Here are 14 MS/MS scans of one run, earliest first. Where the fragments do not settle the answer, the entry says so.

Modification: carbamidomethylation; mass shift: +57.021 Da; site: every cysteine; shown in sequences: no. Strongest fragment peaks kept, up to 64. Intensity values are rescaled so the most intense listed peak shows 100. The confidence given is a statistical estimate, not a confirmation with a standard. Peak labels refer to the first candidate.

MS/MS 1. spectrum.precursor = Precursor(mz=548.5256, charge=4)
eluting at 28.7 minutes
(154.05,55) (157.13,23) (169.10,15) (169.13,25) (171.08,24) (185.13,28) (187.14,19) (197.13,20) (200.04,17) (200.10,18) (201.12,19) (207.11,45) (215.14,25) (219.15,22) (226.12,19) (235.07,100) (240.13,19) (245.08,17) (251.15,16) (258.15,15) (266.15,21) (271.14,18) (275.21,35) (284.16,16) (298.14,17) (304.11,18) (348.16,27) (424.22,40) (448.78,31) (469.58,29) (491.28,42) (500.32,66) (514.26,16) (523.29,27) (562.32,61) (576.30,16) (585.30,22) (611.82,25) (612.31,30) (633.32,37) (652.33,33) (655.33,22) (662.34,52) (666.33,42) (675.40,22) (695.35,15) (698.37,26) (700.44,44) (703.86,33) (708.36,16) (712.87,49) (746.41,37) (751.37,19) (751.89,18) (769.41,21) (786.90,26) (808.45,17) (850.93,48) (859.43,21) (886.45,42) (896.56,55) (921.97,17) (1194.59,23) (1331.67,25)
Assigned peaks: 275.21 (y2 +KK); 491.28 (y4 +SE); 562.32 (y5 +A); 675.40 (y6 +L); 1194.59 (y10); 1331.67 (y11 +H); 666.33 (y11²⁺); 786.90 (y14²⁺ +AAV); 850.93 (y16²⁺ +GA); 886.45 (y17²⁺ +A); 921.97 (y18²⁺ +A); 235.07 (b2 +SM[Oxidation]); 348.16 (b3 +I); 859.43 (b10); 171.08 (b2-CH4SO); 284.16 (b3-CH4SO); 200.10 (int. AAG); 271.14 (int. AAGA)
Likeliest peptide: SM[Oxidation]IAAGAAAVHFEDQLASEKK selected as M+1, 99%
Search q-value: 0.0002 | Stretches of unproven order: S1-M2, G6-A7, A8-V10, F12-Q15, S18-E19

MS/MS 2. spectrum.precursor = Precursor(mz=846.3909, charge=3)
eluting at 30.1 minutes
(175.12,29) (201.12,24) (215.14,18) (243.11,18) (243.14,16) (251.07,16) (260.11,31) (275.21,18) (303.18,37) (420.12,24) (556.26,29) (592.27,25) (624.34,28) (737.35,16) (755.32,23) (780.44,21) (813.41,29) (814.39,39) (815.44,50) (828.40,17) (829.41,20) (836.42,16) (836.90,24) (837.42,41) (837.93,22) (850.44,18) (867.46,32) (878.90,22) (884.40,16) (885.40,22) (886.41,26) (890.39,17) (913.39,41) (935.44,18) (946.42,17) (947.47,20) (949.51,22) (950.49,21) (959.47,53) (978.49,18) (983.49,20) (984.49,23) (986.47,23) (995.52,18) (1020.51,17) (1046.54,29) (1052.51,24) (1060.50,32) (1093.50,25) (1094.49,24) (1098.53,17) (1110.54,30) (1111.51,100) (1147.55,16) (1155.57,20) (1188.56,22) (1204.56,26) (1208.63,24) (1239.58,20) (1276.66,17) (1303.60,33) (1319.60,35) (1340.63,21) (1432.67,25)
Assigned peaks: 175.12 (y1 +R); 303.18 (y2 +Q); 837.42 (y8); 1052.51 (y10 +SQ); 201.12 (b2 +SI); 947.47 (y9-H2O)
Likeliest peptide: SIHDAPPMTLDSSMSQSAAAYAQR selected as M+2, 50%

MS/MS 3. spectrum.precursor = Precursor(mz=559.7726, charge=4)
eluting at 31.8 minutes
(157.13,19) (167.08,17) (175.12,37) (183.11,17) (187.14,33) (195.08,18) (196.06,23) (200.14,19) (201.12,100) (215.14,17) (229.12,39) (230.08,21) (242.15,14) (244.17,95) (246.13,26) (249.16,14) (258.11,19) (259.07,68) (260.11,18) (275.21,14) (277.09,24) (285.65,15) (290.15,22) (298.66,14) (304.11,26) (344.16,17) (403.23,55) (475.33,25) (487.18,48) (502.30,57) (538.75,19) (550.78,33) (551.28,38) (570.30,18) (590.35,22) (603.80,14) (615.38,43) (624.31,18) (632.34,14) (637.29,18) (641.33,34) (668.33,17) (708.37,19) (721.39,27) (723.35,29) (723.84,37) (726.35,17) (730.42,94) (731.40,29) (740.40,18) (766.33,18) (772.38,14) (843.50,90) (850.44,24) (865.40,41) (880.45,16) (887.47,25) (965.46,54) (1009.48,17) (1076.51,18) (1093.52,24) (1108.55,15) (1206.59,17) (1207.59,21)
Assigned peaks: 275.21 (y2 +KK); 475.33 (y4 +SL); 590.35 (y5 +D); 721.39 (y6 +M); 850.44 (y7 +E); 965.46 (y8 +D); 1093.52 (y9 +Q); 1206.59 (y10 +L); 603.80 (y10²⁺); 668.33 (y11²⁺ +E); 200.14 (b2 +AK); 570.30 (b5 +QNQ); 285.65 (b5²⁺); 641.33 (b6 +A); 772.38 (b7 +M); 1076.51 (y9-NH3); 538.75 (y9-NH3²⁺); 723.35 (y12-H2O²⁺); 723.84 (y12-NH3²⁺); 1009.48 (y17-H2O²⁺); 183.11 (b2-NH3); 624.31 (b6-NH3); 1207.59 (y10 M+1)
Likeliest peptide: AKQNQAMQELQDEMDSLKK selected as M+1, 95%; or AKQNQAMQ[Deamidated]ELQDEMDSLKK, 5%
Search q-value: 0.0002 | Stretches of unproven order: A1-K2, Q3-Q5, S16-L17

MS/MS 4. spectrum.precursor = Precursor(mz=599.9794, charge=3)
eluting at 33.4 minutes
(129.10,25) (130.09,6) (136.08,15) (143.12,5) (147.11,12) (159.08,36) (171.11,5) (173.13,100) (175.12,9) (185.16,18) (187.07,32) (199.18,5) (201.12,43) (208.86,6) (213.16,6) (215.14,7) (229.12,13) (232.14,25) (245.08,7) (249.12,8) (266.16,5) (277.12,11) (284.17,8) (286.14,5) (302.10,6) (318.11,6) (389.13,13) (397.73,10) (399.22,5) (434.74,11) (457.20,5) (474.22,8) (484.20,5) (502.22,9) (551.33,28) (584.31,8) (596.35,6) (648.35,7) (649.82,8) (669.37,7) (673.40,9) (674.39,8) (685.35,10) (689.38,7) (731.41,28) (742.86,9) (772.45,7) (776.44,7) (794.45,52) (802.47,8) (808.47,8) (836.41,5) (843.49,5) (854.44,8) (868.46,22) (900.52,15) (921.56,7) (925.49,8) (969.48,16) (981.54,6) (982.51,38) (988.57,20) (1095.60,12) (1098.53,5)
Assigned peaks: 147.11 (y1 +K); 284.17 (y2 +H); 596.35 (y5 +AQL); 794.45 (y7 +PT); 397.73 (y7²⁺); 925.49 (y8 +M); 982.51 (y9 +G); 1095.60 (y10 +L); 201.12 (b2 +SI); 474.22 (b5 +SGE); 129.10 (y1-H2O); 130.09 (y1-NH3); 266.16 (y2-H2O); 776.44 (y7-H2O); 173.13 (a2); 302.10 (int. GED); 389.13 (int. SGED); 399.22 (int. DLLG); 648.35 (int. PTAQLH)
Likeliest peptide: SISGEDLLGMPTAQLHK selected as M+1, 99%
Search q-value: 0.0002 | Stretches of unproven order: S1-I2, S3-E5, D6-L7, P11-T12, A13-L15

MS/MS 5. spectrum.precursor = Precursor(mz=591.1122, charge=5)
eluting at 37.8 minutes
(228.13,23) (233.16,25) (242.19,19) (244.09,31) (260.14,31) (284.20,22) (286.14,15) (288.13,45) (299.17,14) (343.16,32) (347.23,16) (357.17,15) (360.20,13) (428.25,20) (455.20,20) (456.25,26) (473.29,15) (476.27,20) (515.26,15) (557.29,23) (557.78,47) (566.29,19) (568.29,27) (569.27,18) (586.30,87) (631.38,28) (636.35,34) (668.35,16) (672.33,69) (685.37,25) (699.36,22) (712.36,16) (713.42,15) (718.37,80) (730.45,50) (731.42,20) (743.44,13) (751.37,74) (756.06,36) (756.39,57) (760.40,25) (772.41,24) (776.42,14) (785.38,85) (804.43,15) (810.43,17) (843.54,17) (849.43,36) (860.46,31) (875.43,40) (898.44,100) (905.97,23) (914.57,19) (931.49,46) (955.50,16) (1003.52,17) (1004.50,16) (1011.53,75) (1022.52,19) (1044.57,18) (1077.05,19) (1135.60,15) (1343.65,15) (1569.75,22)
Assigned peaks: 347.23 (y3 +SLK); 476.27 (y4 +E); 760.40 (y6 +FH); 875.43 (y7 +D); 1003.52 (y8 +K); 566.29 (y9²⁺ +Q); 1343.65 (y11 +PD); 672.33 (y11²⁺); 1569.75 (y13 +PE); 785.38 (y13²⁺); 849.43 (y14²⁺ +K); 905.97 (y15²⁺ +L); 955.50 (y16²⁺ +V); 699.36 (y18³⁺ +GE); 1077.05 (y19²⁺ +G); 718.37 (y19³⁺); 756.06 (y20³⁺ +L); 288.13 (b2 +TW); 515.26 (b4 +IN); 586.30 (b5 +A); 685.37 (b6 +V); 242.19 (y2-H2O); 557.29 (y9-H2O²⁺); 557.78 (y9-NH3²⁺); 568.29 (b5-H2O); 569.27 (b5-NH3); 260.14 (a2); 228.13 (int. IN); 244.09 (int. DQ); 284.20 (int. AVL); 286.14 (int. GEV); 299.17 (int. INA); 343.16 (int. GGEV); 357.17 (int. LGGE); 756.39 (y20³⁺ M+1)
Likeliest peptide: TWINAVLGGEVLKPEPDQKDFHESLK selected as M+1, 99%
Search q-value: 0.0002 | Stretches of unproven order: T1-W2, I3-N4, G9-E10, P14-E15, P16-D17, F21-H22, S24-K26

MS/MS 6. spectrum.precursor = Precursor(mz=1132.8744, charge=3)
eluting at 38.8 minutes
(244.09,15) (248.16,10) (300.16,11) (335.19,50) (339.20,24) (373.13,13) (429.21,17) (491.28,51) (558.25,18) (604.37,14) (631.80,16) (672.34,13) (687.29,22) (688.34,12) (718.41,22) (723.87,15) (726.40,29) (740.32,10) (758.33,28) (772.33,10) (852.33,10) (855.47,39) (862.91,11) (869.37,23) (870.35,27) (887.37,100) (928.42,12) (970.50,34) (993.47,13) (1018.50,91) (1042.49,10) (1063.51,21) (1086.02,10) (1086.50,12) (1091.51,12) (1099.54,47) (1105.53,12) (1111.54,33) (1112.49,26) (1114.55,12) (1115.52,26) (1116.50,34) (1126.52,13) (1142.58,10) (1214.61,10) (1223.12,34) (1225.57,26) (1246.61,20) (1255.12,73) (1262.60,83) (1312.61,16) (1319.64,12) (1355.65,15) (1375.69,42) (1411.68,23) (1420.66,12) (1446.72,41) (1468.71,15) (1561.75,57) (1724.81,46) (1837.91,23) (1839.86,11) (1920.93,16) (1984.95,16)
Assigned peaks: 248.16 (y2 +TK); 335.19 (y3 +S); 491.28 (y5 +GV); 604.37 (y6 +I); 718.41 (y7 +N); 855.47 (y8 +H); 970.50 (y9 +D); 1099.54 (y10 +E); 1262.60 (y11 +Y); 631.80 (y11²⁺); 1375.69 (y12 +L); 688.34 (y12²⁺); 1446.72 (y13 +A); 723.87 (y13²⁺); 1561.75 (y14 +D); 1724.81 (y15 +Y); 862.91 (y15²⁺); 1837.91 (y16 +L); 1984.95 (y17 +M[Oxidation]); 1086.02 (y19²⁺ +SV); 1255.12 (y22²⁺ +PQL); 1319.64 (y23²⁺ +E); 300.16 (b3 +GKN); 429.21 (b4 +E); 558.25 (b5 +E); 687.29 (b6 +E); 758.33 (b7 +A); 887.37 (b8 +E); 1112.49 (b10 +PQ); 1225.57 (b11 +L); 1312.61 (b12 +S); 1411.68 (b13 +V); 1920.93 (y17-CH4SO); 1223.12 (y22-CH4SO²⁺); 1246.61 (y22-NH3²⁺); 740.32 (b7-H2O); 869.37 (b8-H2O); 870.35 (b8-NH3); 1126.52 (p-H2O³⁺); 244.09 (int. NE); 339.20 (int. PQL); 373.13 (int. NEE); 672.34 (int. PQLSVM[Oxidation])
Likeliest peptide: GKNEEEAEPQLSVM[Oxidation]LYDALYEDHNIGVSTK selected as M+1, 99%
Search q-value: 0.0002 | Stretches of unproven order: G1-N3, P9-Q10, G26-V27, T29-K30

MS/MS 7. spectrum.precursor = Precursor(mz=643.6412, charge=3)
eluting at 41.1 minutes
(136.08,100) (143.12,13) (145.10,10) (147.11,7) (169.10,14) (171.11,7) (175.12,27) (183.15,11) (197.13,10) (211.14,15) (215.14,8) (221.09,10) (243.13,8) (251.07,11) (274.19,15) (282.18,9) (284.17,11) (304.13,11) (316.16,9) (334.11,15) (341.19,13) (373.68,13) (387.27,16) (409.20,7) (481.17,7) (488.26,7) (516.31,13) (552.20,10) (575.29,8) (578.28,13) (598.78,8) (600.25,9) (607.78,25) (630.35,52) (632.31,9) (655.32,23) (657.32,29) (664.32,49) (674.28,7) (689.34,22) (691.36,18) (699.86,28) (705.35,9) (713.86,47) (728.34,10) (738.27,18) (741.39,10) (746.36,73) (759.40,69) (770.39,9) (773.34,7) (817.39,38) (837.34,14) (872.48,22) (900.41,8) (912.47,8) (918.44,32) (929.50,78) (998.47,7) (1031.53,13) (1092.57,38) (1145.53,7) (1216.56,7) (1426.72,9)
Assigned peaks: 175.12 (y1 +R); 274.19 (y2 +V); 387.27 (y3 +I); 516.31 (y4 +E); 630.35 (y5 +N); 759.40 (y6 +E); 872.48 (y7 +L); 929.50 (y8 +G); 1092.57 (y9 +Y); 334.11 (b3 +ADM[Oxidation]); 481.17 (b4 +F); 552.20 (b5 +A); 738.27 (b7 +EG); 837.34 (b8 +V); 741.39 (y6-H2O); 912.47 (y8-NH3); 674.28 (b7-CH4SO); 773.34 (b8-CH4SO); 143.12 (int. GL-CO); 171.11 (int. GL); 215.14 (int. LE-CO); 221.09 (int. YG); 243.13 (int. LE); 136.08 (Imm-Y)
Likeliest peptide: ADM[Oxidation]FAEGVYGLENEIVR, 75%

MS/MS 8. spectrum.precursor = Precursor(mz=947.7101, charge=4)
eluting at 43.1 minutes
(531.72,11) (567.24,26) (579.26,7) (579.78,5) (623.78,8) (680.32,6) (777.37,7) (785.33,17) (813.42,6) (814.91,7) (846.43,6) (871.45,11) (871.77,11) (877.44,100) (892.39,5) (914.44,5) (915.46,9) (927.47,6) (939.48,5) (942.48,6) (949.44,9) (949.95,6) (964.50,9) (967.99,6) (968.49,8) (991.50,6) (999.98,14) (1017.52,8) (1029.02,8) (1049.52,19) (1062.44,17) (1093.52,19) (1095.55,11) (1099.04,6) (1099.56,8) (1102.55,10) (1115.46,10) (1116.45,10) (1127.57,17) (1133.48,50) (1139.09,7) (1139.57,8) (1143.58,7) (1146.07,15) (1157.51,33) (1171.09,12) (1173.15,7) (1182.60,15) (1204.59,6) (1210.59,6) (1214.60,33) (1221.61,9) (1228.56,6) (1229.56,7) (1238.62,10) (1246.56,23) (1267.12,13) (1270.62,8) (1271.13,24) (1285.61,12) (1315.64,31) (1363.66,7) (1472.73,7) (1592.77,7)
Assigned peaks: 1157.51 (y9); 579.26 (y9²⁺); 1285.61 (y10 +K); 1592.77 (y13 +GHI); 999.98 (y17²⁺); 1049.52 (y18²⁺ +V); 1099.04 (y19²⁺ +V); 1127.57 (y20²⁺ +G); 1171.09 (y21²⁺ +S); 1214.60 (y22²⁺ +S); 1271.13 (y23²⁺ +I); 785.33 (b8); 1062.44 (b10 +YN); 1133.48 (b11 +A); 1246.56 (b12 +I); 1315.64 (b26²⁺); 877.44 (b26³⁺); 1093.52 (y9-CH4SO); 1221.61 (y10-CH4SO); 967.99 (y17-CH4SO²⁺); 1017.52 (y18-CH4SO²⁺); 1182.60 (y22-CH4SO²⁺); 1115.46 (b11-H2O); 1116.45 (b11-NH3); 1228.56 (b12-H2O); 1229.56 (b12-NH3); 968.49 (y17-CH4SO²⁺ M+1)
Likeliest peptide: TPGIEDGDYNAIISSGVVTAAYGHIKPPAFYEM[Oxidation]MR selected as M+1, 45%; or TPGIEDGDYNAIISSGVVTAAYGHIKPPAFYEMM[Oxidation]R selected as M+1, 40%

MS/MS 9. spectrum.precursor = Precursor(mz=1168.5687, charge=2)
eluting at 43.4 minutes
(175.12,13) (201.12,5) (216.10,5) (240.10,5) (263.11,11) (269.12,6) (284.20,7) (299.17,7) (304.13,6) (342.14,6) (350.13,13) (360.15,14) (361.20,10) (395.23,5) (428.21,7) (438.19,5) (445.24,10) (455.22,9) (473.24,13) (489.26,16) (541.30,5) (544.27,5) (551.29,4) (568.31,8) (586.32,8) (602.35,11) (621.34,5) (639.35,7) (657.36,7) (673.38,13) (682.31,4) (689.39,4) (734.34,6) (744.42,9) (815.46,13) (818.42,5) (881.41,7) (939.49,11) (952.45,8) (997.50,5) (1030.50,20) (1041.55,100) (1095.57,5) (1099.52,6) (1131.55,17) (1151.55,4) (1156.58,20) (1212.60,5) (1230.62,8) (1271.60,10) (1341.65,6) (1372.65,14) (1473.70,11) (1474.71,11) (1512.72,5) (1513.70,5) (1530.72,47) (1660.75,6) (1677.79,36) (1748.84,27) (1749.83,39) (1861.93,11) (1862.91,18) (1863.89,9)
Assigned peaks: 175.12 (y1 +R); 361.20 (y2 +W); 489.26 (y3 +Q); 602.35 (y4 +L); 673.38 (y5 +A); 744.42 (y6 +A); 815.46 (y7 +A); 1041.55 (y9 +PE); 1156.58 (y10 +D); 1271.60 (y11 +D); 1372.65 (y12 +T); 1473.70 (y13 +T); 1530.72 (y14 +G); 1677.79 (y15 +F); 1748.84 (y16 +A); 1861.93 (y17 +L); 360.15 (b4); 473.24 (b5 +L); 586.32 (b6 +L); 657.36 (b7 +A); 1512.72 (y14-H2O); 1513.70 (y14-NH3); 1660.75 (y15-NH3); 342.14 (b4-H2O); 455.22 (b5-H2O); 568.31 (b6-H2O); 639.35 (b7-H2O); 445.24 (a5); 216.10 (int. SQ); 284.20 (int. GLL); 299.17 (int. QGL); 1474.71 (y13 M+1); 1749.83 (y16 M+1)
Likeliest peptide: SSQGLLAFGTTDDPEAAALQWR selected as M+2, 99%
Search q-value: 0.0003 | Stretches of unproven order: S1-G4, P14-E15

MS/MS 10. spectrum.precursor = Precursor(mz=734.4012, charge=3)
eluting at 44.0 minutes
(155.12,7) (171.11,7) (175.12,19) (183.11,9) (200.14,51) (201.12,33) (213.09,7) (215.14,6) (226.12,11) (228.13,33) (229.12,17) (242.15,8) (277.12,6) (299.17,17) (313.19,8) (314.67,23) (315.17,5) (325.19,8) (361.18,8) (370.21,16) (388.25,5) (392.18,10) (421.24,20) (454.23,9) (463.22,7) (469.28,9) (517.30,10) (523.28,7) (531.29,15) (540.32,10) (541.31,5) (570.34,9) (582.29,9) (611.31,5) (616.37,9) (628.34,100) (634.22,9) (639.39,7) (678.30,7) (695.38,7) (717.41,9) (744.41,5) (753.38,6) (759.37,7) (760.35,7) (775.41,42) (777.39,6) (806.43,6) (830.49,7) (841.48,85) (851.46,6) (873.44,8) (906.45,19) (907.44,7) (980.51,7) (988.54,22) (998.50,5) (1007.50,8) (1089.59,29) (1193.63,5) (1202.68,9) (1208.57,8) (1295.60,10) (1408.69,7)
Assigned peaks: 388.25 (y3 +QLK); 517.30 (y4 +E); 616.37 (y5 +V); 744.41 (y6 +Q); 841.48 (y7 +P); 421.24 (y7²⁺); 988.54 (y8 +F); 1089.59 (y9 +T); 1202.68 (y10 +I); 228.13 (b2 +NI); 299.17 (b3 +A); 370.21 (b4 +A); 469.28 (b5 +V); 540.32 (b6 +A); 523.28 (b6-NH3); 851.46 (b9-H2O); 980.51 (b10-H2O); 200.14 (a2); 171.11 (int. AV); 201.12 (int. VE-CO); 215.14 (int. IT); 226.12 (int. PQ); 229.12 (int. VE); 242.15 (int. QL); 313.19 (int. AAVA); 325.19 (int. PQV); 454.23 (int. PQVE); 582.29 (int. PQVEQ)
Likeliest peptide: NIAAVAVETEITFPQVEQLK selected as M+1, 99%
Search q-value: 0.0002 | Stretches of unproven order: N1-I2, V7-E10, Q18-K20

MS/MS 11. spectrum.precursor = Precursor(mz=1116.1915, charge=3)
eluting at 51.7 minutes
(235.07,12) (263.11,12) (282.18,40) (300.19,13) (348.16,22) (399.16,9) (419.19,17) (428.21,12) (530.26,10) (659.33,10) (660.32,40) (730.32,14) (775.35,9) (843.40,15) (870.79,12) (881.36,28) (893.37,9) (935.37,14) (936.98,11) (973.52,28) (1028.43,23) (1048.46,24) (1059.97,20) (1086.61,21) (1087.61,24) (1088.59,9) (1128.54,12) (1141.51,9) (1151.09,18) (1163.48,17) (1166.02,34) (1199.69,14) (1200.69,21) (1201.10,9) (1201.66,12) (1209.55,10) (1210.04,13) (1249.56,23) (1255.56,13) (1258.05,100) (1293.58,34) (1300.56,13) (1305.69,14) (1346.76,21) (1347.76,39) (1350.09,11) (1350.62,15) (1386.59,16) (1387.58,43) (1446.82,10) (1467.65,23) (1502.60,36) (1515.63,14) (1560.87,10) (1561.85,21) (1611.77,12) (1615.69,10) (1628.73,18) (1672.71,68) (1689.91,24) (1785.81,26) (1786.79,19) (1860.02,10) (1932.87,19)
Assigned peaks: 660.32 (y5); 775.35 (y6 +D); 935.37 (y7 +C); 1048.46 (y8 +L); 1163.48 (y9 +D); 1300.56 (y10 +H); 1387.58 (y11 +S); 1502.60 (y12 +D); 1615.69 (y13 +I); 1672.71 (y14 +G); 1785.81 (y15 +I); 1932.87 (y16 +F); 1059.97 (y17²⁺ +W); 1166.02 (y19²⁺ +PD); 1209.55 (y20²⁺ +S); 1258.05 (y21²⁺ +P); 1293.58 (y22²⁺ +A); 1350.09 (y23²⁺ +L); 300.19 (b3 +VSL); 1249.56 (y21-NH3²⁺); 282.18 (b3-H2O); 235.07 (int. SM[Oxidation]); 348.16 (int. ISM[Oxidation]); 399.16 (int. PDW); 730.32 (int. PSPDWF)
Likeliest peptide: VSLISM[Oxidation]LAPSPDWFIGIDSHDLCDNGQWR selected as M+1, 99%
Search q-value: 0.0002 | Stretches of unproven order: V1-L3, I4-M6, P11-D12, N25-R29

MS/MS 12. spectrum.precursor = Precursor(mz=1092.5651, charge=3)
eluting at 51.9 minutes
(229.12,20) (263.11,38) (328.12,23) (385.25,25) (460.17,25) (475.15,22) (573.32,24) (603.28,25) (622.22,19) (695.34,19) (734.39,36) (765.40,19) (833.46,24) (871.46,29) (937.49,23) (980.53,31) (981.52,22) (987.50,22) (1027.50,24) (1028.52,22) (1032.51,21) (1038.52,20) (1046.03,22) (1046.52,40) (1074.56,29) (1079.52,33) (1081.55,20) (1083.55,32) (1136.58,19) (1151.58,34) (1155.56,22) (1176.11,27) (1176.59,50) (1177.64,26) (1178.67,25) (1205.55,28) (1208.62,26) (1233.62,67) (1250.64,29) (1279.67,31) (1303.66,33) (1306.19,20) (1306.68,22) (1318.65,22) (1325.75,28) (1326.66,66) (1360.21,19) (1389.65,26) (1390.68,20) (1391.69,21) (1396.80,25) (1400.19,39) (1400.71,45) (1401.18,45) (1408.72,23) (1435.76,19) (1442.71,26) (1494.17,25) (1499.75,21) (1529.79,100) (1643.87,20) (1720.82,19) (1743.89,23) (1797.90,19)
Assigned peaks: 1529.79 (y12); 765.40 (y12²⁺); 1205.55 (b10); 603.28 (b10²⁺); 695.34 (b12²⁺ +LA); 1743.89 (b15 +QIL)
Likeliest peptide: NYDGRLEIDELAQILPTEQNFLLQFHR selected as M+3, 60%

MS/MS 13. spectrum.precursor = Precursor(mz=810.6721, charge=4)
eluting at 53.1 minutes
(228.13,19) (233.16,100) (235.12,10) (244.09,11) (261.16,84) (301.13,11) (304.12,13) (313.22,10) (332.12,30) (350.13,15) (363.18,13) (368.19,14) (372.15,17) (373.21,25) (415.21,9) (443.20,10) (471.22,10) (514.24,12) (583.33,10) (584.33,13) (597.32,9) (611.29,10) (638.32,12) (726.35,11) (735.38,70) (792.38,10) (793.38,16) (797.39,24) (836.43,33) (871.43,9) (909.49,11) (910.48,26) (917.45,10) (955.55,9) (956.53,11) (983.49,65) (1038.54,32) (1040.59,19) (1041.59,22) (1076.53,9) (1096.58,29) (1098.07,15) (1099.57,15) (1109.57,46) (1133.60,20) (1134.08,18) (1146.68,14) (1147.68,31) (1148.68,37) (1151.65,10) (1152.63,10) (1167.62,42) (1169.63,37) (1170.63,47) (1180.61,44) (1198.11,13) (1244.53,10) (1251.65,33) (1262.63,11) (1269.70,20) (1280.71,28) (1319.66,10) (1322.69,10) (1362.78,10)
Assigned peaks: 373.21 (y3 +PEK); 638.32 (y5 +HQ); 735.38 (y6 +P); 368.19 (y6²⁺); 836.43 (y7 +T); 983.49 (y8 +F); 1096.58 (y9 +I); 1167.62 (y10 +A); 1280.71 (y11 +L); 1098.07 (y19²⁺); 1198.11 (y21²⁺ +EA); 1262.63 (y22²⁺ +E); 1319.66 (y23²⁺ +N); 261.16 (b2 +LF); 233.16 (a2); 228.13 (int. LN); 235.12 (int. PH); 244.09 (int. NE); 363.18 (int. PHQ)
Likeliest peptide: LFIGGLNEEASEEDIKNVLAIFTPHQPEK selected as M+1, 95%
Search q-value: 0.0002 | Stretches of unproven order: L1-F2, I3-L6, E9-A10, S11-V18, H25-Q26, P27-K29

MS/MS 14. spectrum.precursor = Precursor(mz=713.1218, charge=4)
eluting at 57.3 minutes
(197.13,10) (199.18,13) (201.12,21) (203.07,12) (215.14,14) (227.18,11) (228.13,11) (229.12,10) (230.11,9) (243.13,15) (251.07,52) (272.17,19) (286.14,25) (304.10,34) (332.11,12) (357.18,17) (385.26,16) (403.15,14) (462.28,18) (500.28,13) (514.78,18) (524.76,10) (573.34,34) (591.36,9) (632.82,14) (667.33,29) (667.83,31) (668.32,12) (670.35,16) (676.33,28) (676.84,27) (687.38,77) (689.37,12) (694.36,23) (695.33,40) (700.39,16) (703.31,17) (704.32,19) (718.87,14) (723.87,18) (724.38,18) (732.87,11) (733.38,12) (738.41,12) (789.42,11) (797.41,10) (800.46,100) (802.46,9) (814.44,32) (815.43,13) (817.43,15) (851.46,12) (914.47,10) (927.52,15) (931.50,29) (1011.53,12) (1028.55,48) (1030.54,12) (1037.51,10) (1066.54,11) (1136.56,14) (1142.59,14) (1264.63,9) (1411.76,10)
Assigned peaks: 573.34 (y5); 687.38 (y6 +N); 800.46 (y7 +L); 931.50 (y8 +M); 1028.55 (y9 +P); 514.78 (y9²⁺); 1142.59 (y10 +N); 286.14 (b3 +LGD); 1037.51 (b10); 1136.56 (b11 +V); 1264.63 (b12 +Q); 632.82 (b12²⁺); 676.33 (b13²⁺ +S); 732.87 (b14²⁺ +I); 789.42 (b15²⁺ +I); 670.35 (y6-NH3); 914.47 (y8-NH3); 1011.53 (y9-NH3); 667.33 (b13-H2O²⁺); 667.83 (b13-NH3²⁺); 723.87 (b14-H2O²⁺); 724.38 (b14-NH3²⁺); 199.18 (int. II-CO); 201.12 (int. SI); 215.14 (int. IE-CO); 227.18 (int. II); 228.13 (int. VQ); 229.12 (int. EV); 243.13 (int. IE); 357.18 (int. IEN); 733.38 (b14²⁺ M+1)
Likeliest peptide: LGDPAEFGHLVQSIIENPMLNGEVIR selected as M+1, 98%
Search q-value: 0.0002 | Stretches of unproven order: L1-D3, P4-L10, G22-R26

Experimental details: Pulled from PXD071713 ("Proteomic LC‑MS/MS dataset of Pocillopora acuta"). The analysed material came from Pocillopora acuta. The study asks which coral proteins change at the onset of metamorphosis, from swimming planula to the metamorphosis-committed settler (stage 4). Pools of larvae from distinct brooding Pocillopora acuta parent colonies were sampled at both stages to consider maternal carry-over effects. Sample details: material: whole larvae (pool of 10); time: stage 4 settler. Proteolysis was carried out with trypsin. MS/MS on Q Exactive HF, fragmentation by HCD.